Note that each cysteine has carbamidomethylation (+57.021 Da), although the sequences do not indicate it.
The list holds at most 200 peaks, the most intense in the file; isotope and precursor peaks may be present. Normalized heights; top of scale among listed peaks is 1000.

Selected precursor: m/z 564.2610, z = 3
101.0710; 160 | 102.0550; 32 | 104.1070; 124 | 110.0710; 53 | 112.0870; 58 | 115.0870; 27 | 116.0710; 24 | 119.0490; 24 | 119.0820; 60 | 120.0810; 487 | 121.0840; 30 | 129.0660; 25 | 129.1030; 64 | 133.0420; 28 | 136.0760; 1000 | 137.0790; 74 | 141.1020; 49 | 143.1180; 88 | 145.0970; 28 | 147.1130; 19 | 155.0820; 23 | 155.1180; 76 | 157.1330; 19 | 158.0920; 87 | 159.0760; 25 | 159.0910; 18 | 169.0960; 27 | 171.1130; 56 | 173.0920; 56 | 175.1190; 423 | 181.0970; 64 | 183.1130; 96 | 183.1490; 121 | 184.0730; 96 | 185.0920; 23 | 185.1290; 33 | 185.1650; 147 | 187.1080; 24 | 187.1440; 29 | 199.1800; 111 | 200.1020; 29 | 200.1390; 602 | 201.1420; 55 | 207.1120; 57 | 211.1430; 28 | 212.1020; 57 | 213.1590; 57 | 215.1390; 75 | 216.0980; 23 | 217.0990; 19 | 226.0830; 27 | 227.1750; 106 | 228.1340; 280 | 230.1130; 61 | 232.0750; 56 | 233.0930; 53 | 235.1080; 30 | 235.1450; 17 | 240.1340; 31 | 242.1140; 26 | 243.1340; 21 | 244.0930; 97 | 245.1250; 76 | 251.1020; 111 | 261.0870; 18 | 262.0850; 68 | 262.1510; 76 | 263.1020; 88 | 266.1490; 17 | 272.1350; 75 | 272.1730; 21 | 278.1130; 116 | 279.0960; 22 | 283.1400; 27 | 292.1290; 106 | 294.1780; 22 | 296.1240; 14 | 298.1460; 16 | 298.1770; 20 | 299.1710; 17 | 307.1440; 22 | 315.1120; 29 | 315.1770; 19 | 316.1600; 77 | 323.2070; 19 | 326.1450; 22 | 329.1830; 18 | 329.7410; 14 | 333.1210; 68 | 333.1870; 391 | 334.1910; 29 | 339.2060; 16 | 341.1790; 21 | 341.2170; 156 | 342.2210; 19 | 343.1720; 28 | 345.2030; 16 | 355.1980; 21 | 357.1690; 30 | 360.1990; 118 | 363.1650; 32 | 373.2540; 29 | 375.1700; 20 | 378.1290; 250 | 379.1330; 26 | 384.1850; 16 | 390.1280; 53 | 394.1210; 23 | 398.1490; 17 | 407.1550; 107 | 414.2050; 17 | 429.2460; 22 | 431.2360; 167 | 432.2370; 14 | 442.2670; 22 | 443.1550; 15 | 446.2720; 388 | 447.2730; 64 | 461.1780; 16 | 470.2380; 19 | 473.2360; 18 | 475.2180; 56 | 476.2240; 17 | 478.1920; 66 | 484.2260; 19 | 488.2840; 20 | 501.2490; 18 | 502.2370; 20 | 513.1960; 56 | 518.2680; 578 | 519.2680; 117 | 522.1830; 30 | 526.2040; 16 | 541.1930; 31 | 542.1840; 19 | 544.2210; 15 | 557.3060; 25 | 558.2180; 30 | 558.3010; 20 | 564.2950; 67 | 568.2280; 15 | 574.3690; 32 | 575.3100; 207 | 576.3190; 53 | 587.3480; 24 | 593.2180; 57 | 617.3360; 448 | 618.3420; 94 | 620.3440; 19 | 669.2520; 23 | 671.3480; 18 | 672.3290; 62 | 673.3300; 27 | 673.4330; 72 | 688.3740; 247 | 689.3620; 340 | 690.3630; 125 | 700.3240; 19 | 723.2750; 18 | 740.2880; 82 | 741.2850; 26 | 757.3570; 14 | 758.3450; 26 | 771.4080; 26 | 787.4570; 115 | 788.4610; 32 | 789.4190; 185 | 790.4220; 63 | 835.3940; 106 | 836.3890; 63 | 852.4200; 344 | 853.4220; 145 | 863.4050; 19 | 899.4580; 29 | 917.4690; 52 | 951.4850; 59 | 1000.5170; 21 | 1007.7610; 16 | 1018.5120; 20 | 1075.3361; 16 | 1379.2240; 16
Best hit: FDDYQAVYNEIASR - 0.99
PTMs: none | Formula: C75H107N19O26 | Monoisotopic mass: 1689.7635 Da | Mass error: -1.4 ppm | Share of listed intensity explained: 48% | Cleavages seen: 12 of 13 | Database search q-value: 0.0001 | Precursor neutral mass: 1689.761 Da | Residues the ladder does not order: F1-D2
Explained peaks: 136.08 (Imm-Y) | 120.08 (Imm-F) | 175.12 (y(1)+) | 333.19 (y(3)+) | 446.27 (y(4)+) | 852.42 (y(7)+) | 689.36 (y(6)+) | 378.13 (b(3)+) | 575.31 (y(5)+) | 101.07 (Imm-Q) | 853.42 (y(7)+ 13C) | 690.36 (y(6)+ 13C) | 278.11 (internal-YN) | 251.10 (internal-DY-CO) | 407.16 (internal-DYQ) | 835.39 (y(7)-NH3+) | 292.13 (internal-YQ) | 244.09 (internal-NE) | 263.10 (b(2)+) | 143.12 (internal-AV-CO) | 158.09 (y(1)-NH3+) | 740.29 (b(6)+) | 316.16 (y(3)-NH3+) | 245.13 (y(2)-NH3+) | 262.15 (y(2)+) | 215.14 (internal-EI-CO) | 137.08 (Imm-Y 13C) | 478.19 (internal-DYQA) | 447.27 (y(4)+ 13C) | 672.33 (y(6)-NH3+) | 951.49 (y(8)+) | 112.09 (Imm-R-NH3) | 171.11 (internal-AV) | 513.20 (a(4)+) | 185.13 (internal-IA) | 102.06 (Imm-E) | 363.17 (internal-YQA) | 541.19 (b(4)+) | 522.18 (internal-DDYQ) | 235.11 (a(2)+) | 121.08 (Imm-F 13C) | 200.10 (internal-QA) | 334.19 (y(3)+ 13C) | 673.33 (y(6)-NH3+ 13C) | 226.08 (internal-NE-H2O) | 379.13 (b(3)+ 13C) | 741.29 (b(6)+ 13C) | 159.08 (internal-AS) | 557.31 (y(5)-H2O+) | 394.12 (internal-DDY) | 216.10 (internal-NE-CO) | 669.25 (b(5)+) | 279.10 (internal-DY) | 429.25 (y(4)-NH3+) | 243.13 (internal-EI) | 315.18 (y(3)-H2O+) | 157.13 (internal-IA-CO) | 671.35 (y(6)-H2O+) | 299.17 (internal-QAV)

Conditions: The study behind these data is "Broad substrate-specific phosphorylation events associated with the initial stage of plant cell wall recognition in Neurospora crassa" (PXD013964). Biological source: Neurospora crassa. Proteins were proteolysed with trypsin. Instrument = Q Exactive.